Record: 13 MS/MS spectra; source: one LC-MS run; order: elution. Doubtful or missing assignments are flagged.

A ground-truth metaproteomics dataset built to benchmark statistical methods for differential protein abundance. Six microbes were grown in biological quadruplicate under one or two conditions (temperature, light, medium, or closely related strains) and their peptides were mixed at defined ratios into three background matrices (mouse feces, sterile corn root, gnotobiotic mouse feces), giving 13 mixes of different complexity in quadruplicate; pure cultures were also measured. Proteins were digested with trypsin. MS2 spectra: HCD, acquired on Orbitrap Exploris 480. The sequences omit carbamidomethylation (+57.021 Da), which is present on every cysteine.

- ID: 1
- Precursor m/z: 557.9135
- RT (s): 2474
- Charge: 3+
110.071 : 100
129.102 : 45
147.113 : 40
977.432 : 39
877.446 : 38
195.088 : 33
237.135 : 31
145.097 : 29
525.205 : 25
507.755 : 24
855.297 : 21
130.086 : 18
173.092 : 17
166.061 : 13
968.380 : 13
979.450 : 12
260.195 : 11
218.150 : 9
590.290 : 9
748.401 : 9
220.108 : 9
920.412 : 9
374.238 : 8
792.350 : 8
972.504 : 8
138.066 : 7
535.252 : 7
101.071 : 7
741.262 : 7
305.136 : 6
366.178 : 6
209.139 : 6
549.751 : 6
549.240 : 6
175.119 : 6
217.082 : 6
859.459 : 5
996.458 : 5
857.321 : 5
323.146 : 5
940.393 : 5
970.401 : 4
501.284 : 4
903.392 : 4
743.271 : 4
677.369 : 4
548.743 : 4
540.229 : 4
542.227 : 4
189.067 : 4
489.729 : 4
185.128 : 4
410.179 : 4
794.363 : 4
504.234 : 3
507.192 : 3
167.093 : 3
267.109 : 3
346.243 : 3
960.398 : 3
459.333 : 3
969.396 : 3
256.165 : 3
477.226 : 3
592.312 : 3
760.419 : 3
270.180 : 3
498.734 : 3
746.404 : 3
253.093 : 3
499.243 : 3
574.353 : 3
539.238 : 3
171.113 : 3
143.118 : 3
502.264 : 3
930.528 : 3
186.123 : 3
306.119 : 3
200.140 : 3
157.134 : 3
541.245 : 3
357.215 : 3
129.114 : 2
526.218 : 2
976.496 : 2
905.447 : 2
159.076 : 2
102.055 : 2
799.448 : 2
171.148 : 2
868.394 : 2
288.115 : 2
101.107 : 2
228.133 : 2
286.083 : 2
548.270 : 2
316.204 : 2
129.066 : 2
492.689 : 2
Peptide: TASEASEPDADDIKAK and an aluminium ion in place of three protons (+23.958 Da), position not fixed by the fragments (0.90)
Fragment ions: 101.107 imm K, 102.055 imm E, 129.102 y1-H2O, 130.086 y1-NH3, 145.097 a2, 147.113 y1, 173.092 b2, 200.140 y2-H2O, 218.150 y2, 346.243 y3, 459.333 y4, 489.729 y9-H2O 2+, 498.734 y9 2+, 574.353 y5, 760.419 y7, 996.458 y9

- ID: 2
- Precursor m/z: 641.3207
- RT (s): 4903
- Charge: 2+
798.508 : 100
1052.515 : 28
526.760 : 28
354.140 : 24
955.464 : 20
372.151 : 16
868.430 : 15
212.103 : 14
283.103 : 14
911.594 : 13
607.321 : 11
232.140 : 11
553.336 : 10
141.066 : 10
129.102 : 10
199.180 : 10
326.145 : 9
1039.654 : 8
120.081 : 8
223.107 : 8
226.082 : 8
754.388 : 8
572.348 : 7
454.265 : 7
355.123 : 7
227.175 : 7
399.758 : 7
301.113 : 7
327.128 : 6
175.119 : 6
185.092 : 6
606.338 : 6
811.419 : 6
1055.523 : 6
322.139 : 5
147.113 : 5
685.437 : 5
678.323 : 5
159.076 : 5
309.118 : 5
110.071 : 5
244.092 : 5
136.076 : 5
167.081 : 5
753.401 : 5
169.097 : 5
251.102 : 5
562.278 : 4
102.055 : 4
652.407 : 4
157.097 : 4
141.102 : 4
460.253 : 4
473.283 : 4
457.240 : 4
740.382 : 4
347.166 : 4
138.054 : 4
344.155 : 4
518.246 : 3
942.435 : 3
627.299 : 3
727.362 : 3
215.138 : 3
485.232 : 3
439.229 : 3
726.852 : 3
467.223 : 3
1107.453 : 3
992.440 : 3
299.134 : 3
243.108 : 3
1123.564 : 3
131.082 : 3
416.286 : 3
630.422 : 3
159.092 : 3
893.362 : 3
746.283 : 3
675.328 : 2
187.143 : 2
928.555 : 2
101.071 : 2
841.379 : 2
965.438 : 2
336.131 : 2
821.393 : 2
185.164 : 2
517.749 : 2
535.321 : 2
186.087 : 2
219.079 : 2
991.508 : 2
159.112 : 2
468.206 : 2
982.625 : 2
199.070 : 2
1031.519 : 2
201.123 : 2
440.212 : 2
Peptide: GTAPSNFFIN[+0.9840]GR (0.90)
Modified residues: deamidation on N10; Precursor error: +9.3 ppm; Matched intensity: 27%; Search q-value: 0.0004; Order taken from the database: G1-T2
Fragment ions: 120.081 imm F, 131.082 a2, 141.066 b2-H2O, 159.076 b2, 175.119 y1, 212.103 b3-H2O, 232.140 y2, 299.134 int. PSN, 347.166 y3, 460.253 y4, 518.246 y9-NH3 2+, 526.760 y9 2+, 562.278 y10 2+, 607.321 y5, 754.388 y6, 868.430 y7, 955.464 y8, 1052.515 y9

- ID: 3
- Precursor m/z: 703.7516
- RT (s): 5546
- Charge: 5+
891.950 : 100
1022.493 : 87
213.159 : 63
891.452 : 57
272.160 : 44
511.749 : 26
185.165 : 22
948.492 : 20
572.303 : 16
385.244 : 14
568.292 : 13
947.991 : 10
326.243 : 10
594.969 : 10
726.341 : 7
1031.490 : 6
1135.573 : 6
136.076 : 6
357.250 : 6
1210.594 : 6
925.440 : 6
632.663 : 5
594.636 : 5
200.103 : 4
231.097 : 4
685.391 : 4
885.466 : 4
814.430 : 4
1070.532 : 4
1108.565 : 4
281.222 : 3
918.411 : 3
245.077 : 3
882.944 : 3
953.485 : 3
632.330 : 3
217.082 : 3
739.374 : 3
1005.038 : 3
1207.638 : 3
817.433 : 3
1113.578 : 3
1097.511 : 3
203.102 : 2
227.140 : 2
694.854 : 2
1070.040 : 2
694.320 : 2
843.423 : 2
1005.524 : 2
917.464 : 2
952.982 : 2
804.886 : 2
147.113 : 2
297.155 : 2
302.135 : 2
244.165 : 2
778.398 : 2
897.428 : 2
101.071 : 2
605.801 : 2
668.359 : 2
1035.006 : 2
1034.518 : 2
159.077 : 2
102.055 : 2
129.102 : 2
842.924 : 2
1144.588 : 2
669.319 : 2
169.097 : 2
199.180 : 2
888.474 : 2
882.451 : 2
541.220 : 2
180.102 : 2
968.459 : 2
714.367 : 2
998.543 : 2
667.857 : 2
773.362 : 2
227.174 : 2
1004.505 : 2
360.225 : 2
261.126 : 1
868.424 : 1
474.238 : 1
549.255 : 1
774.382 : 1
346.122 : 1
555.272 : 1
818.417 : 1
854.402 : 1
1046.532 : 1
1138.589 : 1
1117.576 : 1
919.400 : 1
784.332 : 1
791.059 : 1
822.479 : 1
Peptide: DETLSKEDLITEAYAGIRPAPGYPAQPDHTEK as its M+2 isotope (0.90)
Modified residues: none; Matched intensity: 26%; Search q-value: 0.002; Order taken from the database: D1-E2, L4-D8, T11-E12, G16-I17, R18-Y23, P27-E31
Fragment ions: 101.071 imm Q, 102.055 imm E, 129.102 y1-H2O, 136.076 imm Y, 147.113 y1, 180.102 y3-H2O 2+, 217.082 a2, 245.077 b2, 297.155 int. PAQ, 302.135 int. TEA, 346.122 b3, 511.749 y9 2+, 555.272 y15 3+, 726.341 y6, 804.886 b14 2+, 854.402 y7, 917.464 y17 2+, 918.411 b8, 925.440 y8, 952.982 y18 2+, 953.485 y18 2+ isotope, 1022.493 y9, 1031.490 b9, 1034.518 y19 2+, 1070.040 y20 2+, 1070.532 y20 2+ isotope, 1144.588 b10

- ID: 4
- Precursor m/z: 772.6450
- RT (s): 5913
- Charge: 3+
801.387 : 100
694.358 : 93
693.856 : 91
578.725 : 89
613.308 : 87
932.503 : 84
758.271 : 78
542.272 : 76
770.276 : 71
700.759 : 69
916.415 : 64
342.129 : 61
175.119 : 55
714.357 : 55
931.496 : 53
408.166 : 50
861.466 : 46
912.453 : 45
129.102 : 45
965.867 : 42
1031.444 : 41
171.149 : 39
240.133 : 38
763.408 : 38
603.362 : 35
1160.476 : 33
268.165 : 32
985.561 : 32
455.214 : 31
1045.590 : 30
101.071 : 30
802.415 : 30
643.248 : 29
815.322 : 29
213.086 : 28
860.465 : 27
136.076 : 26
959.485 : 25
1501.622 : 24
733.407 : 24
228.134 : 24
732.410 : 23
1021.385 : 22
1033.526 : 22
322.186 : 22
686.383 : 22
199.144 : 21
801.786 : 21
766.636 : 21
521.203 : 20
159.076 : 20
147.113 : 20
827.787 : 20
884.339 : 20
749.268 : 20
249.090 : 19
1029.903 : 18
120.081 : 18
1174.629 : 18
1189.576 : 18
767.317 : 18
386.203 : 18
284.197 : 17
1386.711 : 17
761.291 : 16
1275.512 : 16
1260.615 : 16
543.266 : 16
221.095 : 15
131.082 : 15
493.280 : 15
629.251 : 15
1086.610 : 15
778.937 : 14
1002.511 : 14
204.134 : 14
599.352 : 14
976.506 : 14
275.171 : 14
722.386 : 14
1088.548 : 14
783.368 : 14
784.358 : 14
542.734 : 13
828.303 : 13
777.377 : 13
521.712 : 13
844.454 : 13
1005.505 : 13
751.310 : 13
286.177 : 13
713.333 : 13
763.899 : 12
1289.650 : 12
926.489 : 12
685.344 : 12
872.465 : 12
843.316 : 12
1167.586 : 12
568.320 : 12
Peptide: ASVQYLDPEDEDDSTAGYFR plus a calcium ion in place of two protons (+37.947 Da), site not determined (0.90)
Species: Rhizobium johnstonii
Fragment ions: 101.071 imm Q, 120.081 imm F, 131.082 a2, 136.076 imm Y, 159.076 b2, 175.119 y1, 240.133 b3-H2O, 322.186 y2, 342.129 int. PED, 386.203 b4, 542.272 y4, 613.308 y5, 629.251 y11-H2O 2+, 714.357 y6, 751.310 y13 2+, 766.636 p-H2O 3+, 783.368 y7-H2O, 784.358 y7-NH3, 801.387 y7, 815.322 b7, 827.787 y14 2+, 884.339 y15 2+, 916.415 y8, 965.867 y16 2+, 1021.385 y17-NH3 2+, 1029.903 y17 2+, 1031.444 y9, 1160.476 y10, 1275.512 y11, 1501.622 y13

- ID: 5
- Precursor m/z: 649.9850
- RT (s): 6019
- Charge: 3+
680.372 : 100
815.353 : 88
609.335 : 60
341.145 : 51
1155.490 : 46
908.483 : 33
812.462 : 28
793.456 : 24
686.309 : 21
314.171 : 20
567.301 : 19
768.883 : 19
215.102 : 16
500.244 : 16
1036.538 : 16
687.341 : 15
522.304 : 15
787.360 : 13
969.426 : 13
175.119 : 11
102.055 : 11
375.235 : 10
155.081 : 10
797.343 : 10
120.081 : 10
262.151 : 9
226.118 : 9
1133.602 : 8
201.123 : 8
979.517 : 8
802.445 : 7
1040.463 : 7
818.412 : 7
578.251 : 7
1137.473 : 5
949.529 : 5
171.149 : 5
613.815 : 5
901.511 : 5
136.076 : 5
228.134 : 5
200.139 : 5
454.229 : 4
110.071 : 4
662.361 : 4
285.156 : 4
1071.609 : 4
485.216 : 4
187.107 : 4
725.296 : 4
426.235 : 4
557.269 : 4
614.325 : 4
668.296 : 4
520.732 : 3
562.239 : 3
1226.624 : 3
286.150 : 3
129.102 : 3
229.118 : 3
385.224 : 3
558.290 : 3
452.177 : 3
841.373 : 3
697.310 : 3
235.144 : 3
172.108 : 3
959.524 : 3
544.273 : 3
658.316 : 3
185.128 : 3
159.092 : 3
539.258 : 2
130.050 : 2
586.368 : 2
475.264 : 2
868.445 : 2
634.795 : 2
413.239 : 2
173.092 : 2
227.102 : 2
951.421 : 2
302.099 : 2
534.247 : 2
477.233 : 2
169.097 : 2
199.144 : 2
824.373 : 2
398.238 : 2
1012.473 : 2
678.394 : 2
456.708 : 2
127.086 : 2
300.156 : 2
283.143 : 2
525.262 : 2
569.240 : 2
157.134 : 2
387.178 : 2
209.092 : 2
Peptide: ERVN[+0.9840]GEEPGADIASFLSR (0.98)
Modified residues: deamidation on N4; Precursor error: -0.1 ppm; Matched intensity: 78%; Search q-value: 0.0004; Order taken from the database: E1-R2, V3-N4
Fragment ions: 102.055 a1, 120.081 imm F, 127.086 int. PG-CO, 155.081 int. PG, 157.134 int. IA-CO, 175.119 y1, 185.128 int. IA, 187.107 int. VN[+0.9840]-CO, 201.123 int. LS, 209.092 int. EP-H2O, 215.102 int. VN[+0.9840], 226.118 int. PGA, 227.102 int. EP, 229.118 int. DI, 262.151 y2, 286.150 b2, 300.156 int. ADI, 302.099 int. N[+0.9840]GE, 341.145 int. PGAD, 375.235 y3, 454.229 int. PGADI, 456.708 b8 2+, 485.216 b9 2+, 500.244 b4, 520.732 b10 2+, 522.304 y4, 539.258 b5-H2O, 557.269 b5, 558.290 y11-H2O 2+, 567.301 y11 2+, 569.240 b11-H2O 2+, 578.251 b11 2+, 609.335 y5, 634.795 b12 2+, 658.316 a6, 662.361 y6-H2O, 668.296 b6-H2O, 680.372 y6, 686.309 b6, 687.341 y13-H2O 2+, 787.360 b15 2+, 793.456 y7, 797.343 b7-H2O, 815.353 b7, 908.483 y8, 951.421 b9-H2O, 969.426 b9, 979.517 y9, 1012.473 a10, 1036.538 y10, 1040.463 b10, 1133.602 y11, 1137.473 b11-H2O, 1155.490 b11

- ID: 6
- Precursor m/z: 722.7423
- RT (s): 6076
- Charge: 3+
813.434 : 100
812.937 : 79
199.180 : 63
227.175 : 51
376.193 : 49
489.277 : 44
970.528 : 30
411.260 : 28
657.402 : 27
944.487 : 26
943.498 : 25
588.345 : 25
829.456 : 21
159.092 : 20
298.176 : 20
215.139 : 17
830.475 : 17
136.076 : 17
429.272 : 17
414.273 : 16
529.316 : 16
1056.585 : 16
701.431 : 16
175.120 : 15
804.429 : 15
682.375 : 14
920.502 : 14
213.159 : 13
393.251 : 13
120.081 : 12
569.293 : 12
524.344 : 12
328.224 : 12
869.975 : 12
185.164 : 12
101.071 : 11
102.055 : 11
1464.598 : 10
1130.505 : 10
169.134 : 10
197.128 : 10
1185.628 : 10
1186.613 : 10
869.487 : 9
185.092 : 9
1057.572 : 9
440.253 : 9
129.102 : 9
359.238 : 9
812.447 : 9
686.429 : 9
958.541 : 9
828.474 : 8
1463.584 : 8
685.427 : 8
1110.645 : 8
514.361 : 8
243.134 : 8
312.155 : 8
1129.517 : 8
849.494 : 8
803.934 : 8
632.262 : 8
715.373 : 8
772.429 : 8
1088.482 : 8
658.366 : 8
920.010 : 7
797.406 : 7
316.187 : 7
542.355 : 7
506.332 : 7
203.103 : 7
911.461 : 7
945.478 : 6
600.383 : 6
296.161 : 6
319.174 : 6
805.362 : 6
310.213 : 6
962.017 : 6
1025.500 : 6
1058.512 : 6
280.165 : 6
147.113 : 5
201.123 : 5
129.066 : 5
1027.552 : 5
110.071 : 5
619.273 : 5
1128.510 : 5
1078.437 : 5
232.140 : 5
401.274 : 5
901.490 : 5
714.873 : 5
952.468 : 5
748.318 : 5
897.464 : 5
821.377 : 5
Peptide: ILTTLPVDKEINGN[+0.9840]GAGIAIR (0.95)
Modified residues: deamidation on N14; Precursor error: -0.2 ppm; Matched intensity: 51%; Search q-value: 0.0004; Order taken from the database: P6-V7, D8-K9, A16-I18, A19-I20
Fragment ions: 102.055 imm E, 175.120 y1, 199.180 a2, 227.175 b2, 298.176 int. LTT-H2O, 310.213 b3-H2O, 312.155 int. PVD, 316.187 int. LTT, 328.224 b3, 359.238 y3, 401.274 a4, 411.260 b4-H2O, 429.272 b4, 440.253 int. PVDK, 514.361 a5, 524.344 b5-H2O, 542.355 b5, 569.293 int. PVDKE, 600.383 y6, 657.402 y7, 682.375 int. PVDKEI, 714.873 y14 2+, 715.373 y14 2+ isotope, 772.429 y8, 803.934 y16-H2O 2+, 804.429 y16-NH3 2+, 812.937 y16 2+, 813.434 y16 2+ isotope, 829.456 y9, 869.487 y17 2+, 920.010 y18 2+, 943.498 y10, 962.017 y19-NH3 2+, 970.528 y19 2+, 1056.585 y11, 1110.645 b10, 1185.628 y12

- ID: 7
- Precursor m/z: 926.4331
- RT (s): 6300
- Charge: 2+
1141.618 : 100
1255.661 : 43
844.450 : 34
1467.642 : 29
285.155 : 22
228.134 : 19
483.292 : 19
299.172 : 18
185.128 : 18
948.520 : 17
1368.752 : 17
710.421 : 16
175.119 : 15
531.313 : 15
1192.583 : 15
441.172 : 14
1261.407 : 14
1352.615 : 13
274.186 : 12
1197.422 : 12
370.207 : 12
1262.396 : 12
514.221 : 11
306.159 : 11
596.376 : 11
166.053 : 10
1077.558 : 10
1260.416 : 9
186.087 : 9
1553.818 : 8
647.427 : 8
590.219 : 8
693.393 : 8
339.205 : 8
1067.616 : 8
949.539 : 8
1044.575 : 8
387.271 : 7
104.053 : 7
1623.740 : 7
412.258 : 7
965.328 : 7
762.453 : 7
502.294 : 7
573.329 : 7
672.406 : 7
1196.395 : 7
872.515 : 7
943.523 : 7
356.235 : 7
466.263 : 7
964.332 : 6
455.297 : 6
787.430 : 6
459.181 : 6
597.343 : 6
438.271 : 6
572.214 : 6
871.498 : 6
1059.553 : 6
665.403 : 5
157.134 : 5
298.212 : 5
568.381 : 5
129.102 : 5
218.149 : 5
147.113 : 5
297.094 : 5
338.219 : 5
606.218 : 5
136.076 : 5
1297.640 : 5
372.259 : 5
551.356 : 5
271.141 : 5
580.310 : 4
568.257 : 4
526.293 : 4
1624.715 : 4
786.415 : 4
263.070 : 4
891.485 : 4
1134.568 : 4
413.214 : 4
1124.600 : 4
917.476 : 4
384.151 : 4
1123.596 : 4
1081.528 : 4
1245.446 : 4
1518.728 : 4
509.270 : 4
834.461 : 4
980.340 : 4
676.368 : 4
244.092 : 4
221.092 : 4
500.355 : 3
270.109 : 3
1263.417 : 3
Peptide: LNGVDCDEGEDFLIVR as its M+1 isotope (0.99)
Modified residues: only the fixed ones; Matched intensity: 21%; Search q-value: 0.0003; Order taken from the database: L1-N2
Fragment ions: 175.119 y1, 228.134 b2, 271.141 int. NGV, 274.186 y2, 285.155 b3, 387.271 y3, 500.355 y4, 647.427 y5, 762.453 y6, 891.485 y7, 948.520 y8, 1059.553 y9-H2O, 1077.558 y9, 1192.583 y10, 1352.615 y11, 1467.642 y12, 1623.740 y14

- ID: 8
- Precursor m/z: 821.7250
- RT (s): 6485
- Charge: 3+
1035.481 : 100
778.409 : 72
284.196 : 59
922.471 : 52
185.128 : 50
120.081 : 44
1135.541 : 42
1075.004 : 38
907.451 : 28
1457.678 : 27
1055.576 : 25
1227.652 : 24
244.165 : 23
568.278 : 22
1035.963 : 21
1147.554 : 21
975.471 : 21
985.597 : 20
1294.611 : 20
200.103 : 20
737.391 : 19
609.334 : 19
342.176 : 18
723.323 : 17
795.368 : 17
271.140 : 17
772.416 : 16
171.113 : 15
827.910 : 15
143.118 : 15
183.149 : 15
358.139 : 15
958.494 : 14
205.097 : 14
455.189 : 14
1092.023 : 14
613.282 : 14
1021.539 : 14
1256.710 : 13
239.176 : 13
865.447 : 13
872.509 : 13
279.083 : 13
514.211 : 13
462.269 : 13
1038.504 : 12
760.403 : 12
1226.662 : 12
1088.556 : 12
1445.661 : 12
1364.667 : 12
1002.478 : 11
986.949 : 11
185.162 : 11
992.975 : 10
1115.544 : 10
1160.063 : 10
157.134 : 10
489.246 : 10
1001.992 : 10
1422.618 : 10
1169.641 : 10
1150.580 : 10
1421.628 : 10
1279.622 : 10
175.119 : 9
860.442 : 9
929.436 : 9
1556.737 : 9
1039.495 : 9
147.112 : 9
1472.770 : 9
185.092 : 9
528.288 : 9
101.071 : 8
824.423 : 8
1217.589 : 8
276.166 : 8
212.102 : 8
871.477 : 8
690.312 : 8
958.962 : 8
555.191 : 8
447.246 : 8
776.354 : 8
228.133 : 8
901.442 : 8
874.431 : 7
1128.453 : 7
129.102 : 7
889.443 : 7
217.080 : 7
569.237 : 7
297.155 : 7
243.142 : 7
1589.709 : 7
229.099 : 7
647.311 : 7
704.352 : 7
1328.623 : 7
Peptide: GAAAAFSAINPAN[+0.9840]GNPMEPSFAGATK (0.85) / GAAAAFSAINPANGN[+0.9840]PMEPSFAGATK (0.15)
Modified residues: deamidation on N13; Precursor error: -0.2 ppm; Matched intensity: 26%; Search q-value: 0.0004; Order taken from the database: G1-A3, S7-A8, P11-A12, N13-N15, P19-T25
Fragment ions (top candidate): 101.071 a2, 120.081 imm F, 129.102 y1-H2O, 147.112 y1, 200.103 b3, 271.140 b4, 342.176 b5, 455.189 int. PAN[+0.9840]GN, 489.246 b6, 568.278 y11 2+, 647.311 b8, 760.403 b9, 778.409 y8, 795.368 y16 2+, 874.431 b10, 889.443 y9-H2O, 907.451 y9, 1038.504 y10, 1135.541 y11, 1328.623 b15, 1421.628 y14, 1556.737 b17, 1589.709 y16

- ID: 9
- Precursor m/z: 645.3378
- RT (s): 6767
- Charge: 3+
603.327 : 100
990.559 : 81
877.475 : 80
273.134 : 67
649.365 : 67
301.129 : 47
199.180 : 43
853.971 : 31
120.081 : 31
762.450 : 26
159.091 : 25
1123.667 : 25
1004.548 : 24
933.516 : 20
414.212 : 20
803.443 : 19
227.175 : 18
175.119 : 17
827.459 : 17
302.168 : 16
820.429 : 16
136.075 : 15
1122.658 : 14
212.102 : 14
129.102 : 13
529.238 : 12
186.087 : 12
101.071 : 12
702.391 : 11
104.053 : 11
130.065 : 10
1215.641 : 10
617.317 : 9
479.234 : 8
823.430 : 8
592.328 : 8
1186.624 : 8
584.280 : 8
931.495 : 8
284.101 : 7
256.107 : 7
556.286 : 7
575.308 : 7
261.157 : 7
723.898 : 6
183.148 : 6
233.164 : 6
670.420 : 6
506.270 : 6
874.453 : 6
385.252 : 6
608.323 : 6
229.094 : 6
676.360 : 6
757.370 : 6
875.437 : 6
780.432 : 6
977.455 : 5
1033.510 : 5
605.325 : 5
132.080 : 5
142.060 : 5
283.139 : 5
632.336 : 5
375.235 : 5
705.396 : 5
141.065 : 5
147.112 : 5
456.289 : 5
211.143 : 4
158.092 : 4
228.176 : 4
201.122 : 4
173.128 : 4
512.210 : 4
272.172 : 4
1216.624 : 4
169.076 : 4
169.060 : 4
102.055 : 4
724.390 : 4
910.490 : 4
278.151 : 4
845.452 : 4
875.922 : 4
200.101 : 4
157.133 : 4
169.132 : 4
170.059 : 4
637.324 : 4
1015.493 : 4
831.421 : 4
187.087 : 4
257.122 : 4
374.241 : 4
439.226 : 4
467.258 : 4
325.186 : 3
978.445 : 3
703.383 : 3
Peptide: NNIHIIDLAQ[-17.0265]TVPM[+15.9949]LSR (0.30)
Fragment ions: 104.053 imm M, 158.092 y1-NH3, 175.119 y1, 229.094 b2, 375.235 y3, 467.258 b8 2+, 479.234 b4, 592.328 b5, 705.396 b6, 820.429 b7, 910.490 y16 2+, 933.516 b8, 1004.548 b9, 1216.624 b11

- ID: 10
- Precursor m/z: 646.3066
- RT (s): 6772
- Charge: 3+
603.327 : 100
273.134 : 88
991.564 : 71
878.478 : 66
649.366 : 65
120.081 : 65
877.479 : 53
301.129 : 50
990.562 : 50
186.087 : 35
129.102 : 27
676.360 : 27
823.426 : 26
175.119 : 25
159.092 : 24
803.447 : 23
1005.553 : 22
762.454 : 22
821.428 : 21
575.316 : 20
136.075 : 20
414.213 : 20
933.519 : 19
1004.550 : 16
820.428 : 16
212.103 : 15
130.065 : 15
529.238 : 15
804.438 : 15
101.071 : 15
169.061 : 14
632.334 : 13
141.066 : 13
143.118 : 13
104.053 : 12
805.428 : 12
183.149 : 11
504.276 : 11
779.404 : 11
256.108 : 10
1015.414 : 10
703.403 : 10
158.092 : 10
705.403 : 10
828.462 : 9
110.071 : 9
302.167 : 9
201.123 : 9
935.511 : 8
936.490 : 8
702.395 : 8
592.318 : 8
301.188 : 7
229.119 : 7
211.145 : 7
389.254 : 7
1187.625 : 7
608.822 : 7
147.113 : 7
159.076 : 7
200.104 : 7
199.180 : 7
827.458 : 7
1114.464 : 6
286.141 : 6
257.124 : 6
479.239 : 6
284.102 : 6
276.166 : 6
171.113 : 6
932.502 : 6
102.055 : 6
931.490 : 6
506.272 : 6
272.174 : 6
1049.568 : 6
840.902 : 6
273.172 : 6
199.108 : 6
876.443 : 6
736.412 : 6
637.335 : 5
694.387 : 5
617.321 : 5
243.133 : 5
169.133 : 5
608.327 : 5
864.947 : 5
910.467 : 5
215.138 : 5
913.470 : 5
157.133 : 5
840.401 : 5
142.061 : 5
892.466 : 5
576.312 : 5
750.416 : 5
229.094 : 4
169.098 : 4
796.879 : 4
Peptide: ANASEFGLSGGVFTADLTR and an aluminium ion in place of three protons (+23.958 Da), position not fixed by the fragments (0.90)
Fragment ions: 120.081 imm F, 158.092 a2, 169.061 b2-NH3, 175.119 y1, 186.087 b2, 257.124 b3, 276.166 y2, 389.254 y3, 504.276 y4, 575.316 y5, 676.360 y6, 805.428 y7-H2O, 823.426 y7, 840.902 y16 2+, 1015.414 b11, 1114.464 b12

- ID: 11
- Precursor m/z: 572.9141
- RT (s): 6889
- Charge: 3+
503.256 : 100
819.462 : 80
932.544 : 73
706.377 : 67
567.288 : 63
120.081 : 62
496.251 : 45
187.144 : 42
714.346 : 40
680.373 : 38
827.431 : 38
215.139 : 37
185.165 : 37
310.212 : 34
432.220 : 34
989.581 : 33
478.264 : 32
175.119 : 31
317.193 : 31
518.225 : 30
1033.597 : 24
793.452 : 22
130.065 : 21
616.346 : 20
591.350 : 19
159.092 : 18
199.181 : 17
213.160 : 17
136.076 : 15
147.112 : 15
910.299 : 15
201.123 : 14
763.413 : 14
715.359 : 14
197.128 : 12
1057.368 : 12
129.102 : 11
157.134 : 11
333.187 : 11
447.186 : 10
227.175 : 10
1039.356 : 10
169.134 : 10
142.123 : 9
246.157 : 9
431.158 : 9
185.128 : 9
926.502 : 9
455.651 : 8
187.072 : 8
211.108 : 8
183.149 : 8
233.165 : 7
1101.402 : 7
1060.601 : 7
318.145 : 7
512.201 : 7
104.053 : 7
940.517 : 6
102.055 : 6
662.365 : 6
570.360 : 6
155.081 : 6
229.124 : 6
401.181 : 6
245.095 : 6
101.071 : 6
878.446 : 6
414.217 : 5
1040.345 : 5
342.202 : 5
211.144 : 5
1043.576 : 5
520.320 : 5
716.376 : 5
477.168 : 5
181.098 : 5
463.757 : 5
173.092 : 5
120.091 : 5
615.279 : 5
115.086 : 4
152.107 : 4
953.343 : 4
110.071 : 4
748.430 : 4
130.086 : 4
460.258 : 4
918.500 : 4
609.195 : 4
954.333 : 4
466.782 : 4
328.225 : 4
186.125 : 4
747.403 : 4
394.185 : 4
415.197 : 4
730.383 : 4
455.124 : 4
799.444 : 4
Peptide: M[+15.9949]PDAPTWDFIADAAR and an aluminium ion in place of three protons (+23.958 Da), position not fixed by the fragments (0.90)
Fragment ions: 104.053 imm M, 120.081 imm F, 159.092 imm W, 175.119 y1, 181.098 b2-CH4SO, 245.095 b2, 246.157 y2, 317.193 y3, 414.217 y4-H2O, 415.197 y4-NH3, 432.220 y4, 455.124 b4, 503.256 y5, 616.346 y6, 763.413 y7, 878.446 y8, 954.333 b8, 1101.402 b9

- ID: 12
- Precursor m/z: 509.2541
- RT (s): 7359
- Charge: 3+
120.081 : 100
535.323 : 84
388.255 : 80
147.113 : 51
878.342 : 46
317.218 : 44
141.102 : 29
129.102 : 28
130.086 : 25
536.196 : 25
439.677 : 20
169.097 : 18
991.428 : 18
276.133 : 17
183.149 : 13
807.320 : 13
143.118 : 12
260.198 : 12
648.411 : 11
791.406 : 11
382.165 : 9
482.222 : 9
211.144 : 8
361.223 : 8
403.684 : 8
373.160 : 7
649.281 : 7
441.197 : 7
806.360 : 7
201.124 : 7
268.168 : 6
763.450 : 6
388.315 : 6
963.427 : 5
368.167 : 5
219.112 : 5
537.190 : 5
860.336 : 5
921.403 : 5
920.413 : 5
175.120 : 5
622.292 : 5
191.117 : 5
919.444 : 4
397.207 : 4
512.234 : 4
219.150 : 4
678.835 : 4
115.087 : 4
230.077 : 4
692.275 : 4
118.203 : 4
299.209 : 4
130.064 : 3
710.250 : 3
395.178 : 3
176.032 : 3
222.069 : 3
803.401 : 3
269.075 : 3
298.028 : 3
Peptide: APLDDINDIFAGLK and an aluminium ion in place of three protons (+23.958 Da), position not fixed by the fragments (0.90)
Species: Rhizobium johnstonii
Fragment ions: 120.081 imm F, 129.102 y1-H2O, 130.086 y1-NH3, 141.102 a2, 147.113 y1, 169.097 b2, 183.149 int. PL-CO, 191.117 int. FA-CO, 211.144 int. PL, 219.112 int. FA, 230.077 int. ND, 260.198 y2, 268.168 y5 2+, 276.133 int. FAG, 299.209 y3-H2O, 317.218 y3, 388.255 y4, 397.207 b4, 535.323 y5, 536.196 b5, 648.411 y6, 649.281 b6, 763.450 y7, 860.336 b8-H2O, 878.342 b8, 991.428 b9

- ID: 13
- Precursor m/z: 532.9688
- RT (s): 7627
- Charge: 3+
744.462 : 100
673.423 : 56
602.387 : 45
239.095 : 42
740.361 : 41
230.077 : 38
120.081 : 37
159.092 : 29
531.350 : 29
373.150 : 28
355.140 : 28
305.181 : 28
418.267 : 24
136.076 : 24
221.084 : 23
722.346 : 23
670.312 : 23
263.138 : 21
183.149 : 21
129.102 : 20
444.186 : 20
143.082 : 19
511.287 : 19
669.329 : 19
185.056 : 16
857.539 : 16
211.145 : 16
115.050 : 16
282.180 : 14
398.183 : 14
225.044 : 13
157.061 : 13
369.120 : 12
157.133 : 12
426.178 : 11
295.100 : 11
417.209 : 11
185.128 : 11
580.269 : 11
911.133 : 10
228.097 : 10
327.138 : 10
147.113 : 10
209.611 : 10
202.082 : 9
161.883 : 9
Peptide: N[+0.9840]NPLATGAIAAALLGTK (0.65) / NN[+0.9840]PLATGAIAAALLGTK (0.35)
Fragment ions (top candidate): 129.102 y1-H2O, 143.082 int. AA, 147.113 y1, 157.133 int. LA-CO, 183.149 int. PL-CO, 185.128 int. LA, 202.082 a2, 211.145 int. PL, 230.077 b2, 282.180 int. PLA, 305.181 y3, 418.267 y4, 511.287 int. PLATGA, 531.350 y5, 602.387 y6, 669.329 b7, 673.423 y7, 722.346 b8-H2O, 740.361 b8, 744.462 y8, 857.539 y9